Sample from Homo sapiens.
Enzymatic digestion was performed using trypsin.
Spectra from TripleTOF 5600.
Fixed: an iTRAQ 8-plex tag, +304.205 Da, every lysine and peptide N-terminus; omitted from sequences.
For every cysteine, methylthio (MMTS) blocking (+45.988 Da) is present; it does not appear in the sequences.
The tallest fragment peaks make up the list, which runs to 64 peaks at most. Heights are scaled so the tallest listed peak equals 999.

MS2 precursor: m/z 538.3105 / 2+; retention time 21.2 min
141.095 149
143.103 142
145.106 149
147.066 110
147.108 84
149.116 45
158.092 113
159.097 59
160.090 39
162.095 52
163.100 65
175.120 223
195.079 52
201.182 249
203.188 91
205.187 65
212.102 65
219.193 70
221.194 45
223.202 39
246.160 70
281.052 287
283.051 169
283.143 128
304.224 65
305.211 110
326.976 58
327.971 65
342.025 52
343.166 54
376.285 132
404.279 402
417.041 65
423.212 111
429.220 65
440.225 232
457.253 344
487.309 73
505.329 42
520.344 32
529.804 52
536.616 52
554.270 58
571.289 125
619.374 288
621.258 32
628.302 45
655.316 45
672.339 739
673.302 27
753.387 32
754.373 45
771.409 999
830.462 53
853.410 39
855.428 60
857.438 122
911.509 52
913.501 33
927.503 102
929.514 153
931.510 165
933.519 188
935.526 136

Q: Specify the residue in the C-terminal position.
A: Arginine, symbol R.

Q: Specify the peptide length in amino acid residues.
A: A total of 7 residues.

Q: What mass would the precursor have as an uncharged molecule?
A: Multiplying (m/z − 1.00728) by 2 gives a neutral mass of 1074.606 Da.

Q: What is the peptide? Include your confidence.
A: {"VTNPNAR": 0.95}

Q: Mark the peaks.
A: {"175.120": "y1", "246.160": "y2", "457.253": "y4", "571.289": "y5", "672.339": "y6", "404.279": "b1", "505.329": "b2", "619.374": "b3", "830.462": "b5", "158.092": "y1-NH3", "343.166": "y3-NH3", "440.225": "y4-NH3", "554.270": "y5-NH3", "655.316": "y6-NH3", "487.309": "b2-H2O", "376.285": "a1", "529.804": "precursor-NH3 2+", "305.211": "whole tag"}

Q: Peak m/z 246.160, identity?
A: That's y2 at m/z 246.160, in other words the last 2 residues (AR), charge 1+.

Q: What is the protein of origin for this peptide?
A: Large ribosomal subunit protein eL32 (RPL32, P62910), residues 122 to 128.

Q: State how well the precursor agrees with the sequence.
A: Calc. m/z 538.3117, error -2.2 ppm.

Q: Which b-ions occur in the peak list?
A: b1, b2, b3 and b5.